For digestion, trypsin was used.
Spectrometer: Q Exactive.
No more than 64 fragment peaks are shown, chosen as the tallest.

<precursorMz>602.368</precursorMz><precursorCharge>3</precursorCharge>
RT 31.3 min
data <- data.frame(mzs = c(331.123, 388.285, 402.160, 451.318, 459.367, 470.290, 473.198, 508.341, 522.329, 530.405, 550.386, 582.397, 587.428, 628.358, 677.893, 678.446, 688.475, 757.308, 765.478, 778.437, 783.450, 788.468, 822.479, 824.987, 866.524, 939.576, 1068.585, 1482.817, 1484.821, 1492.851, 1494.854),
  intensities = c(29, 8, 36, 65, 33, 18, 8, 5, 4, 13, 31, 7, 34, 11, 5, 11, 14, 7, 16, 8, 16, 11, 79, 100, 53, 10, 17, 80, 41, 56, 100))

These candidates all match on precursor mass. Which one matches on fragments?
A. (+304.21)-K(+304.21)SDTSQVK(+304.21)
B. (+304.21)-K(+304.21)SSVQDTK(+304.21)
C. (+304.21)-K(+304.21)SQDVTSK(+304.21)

A, namely (+304.21)-K(+304.21)SDTSQVK(+304.21).

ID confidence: very strong
Fragment annotation: {"451.318": "y1", "866.524": "y5", "550.386": "y2", "470.290": "b3 2+", "1068.585": "y7", "765.478": "y4", "628.358": "b6 2+", "678.446": "y3", "939.576": "b3", "677.893": "b7 2+"}